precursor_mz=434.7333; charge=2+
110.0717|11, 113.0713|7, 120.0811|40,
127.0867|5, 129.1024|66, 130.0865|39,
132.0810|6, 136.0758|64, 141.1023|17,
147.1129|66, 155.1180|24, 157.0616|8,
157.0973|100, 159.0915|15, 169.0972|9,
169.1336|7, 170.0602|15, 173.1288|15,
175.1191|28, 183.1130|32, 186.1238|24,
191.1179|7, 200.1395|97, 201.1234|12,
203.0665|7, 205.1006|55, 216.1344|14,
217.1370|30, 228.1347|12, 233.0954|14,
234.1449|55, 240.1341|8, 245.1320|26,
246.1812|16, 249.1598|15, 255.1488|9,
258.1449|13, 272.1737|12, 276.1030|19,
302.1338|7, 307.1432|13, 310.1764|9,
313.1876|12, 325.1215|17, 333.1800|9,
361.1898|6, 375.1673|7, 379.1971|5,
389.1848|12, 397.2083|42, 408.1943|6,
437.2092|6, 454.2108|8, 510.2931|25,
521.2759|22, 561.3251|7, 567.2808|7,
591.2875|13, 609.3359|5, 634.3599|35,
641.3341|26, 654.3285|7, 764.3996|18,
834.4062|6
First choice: NLMLYSK [98%]
Formula: C39H65N9O11S; Theoretical neutral mass: 867.4524 Da; Error: -0.4 ppm; Share of listed intensity explained: 40%; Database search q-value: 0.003; Source protein: SFRICE_007041 (SFRICE_007041, A0A2H1WUA7); Precursor neutral mass: 867.452 Da; Order not shown by the fragments: N1-L2
What each peak is:
129.1024  y(1)-H2O
130.0865  y(1)-NH3
136.0758  immonium Y
147.1129  y(1)
200.1395  a(2)
216.1344  y(2)-H2O
228.1347  b(2)
234.1449  y(2)
379.1971  y(3)-H2O
397.2083  y(3)
408.1943  internal MLY
510.2931  y(4)
521.2759  internal LMLY
641.3341  y(5)

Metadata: The study covers Spodoptera frugiperda and Trichoplusia ni. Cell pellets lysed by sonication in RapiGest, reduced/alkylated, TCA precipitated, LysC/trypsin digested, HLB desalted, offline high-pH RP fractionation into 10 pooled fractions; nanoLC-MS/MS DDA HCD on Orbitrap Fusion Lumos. Recorded for this sample: strain: Sf21; material: cells; extract: tryptic peptides, high pH reversed-phase prefractionated; method: MaxQuant Andromeda peak list, HCD FTMS. Protease: trypsin. Peaks come from MaxQuant's processed lists, in which most multiply charged fragments are given as 1+.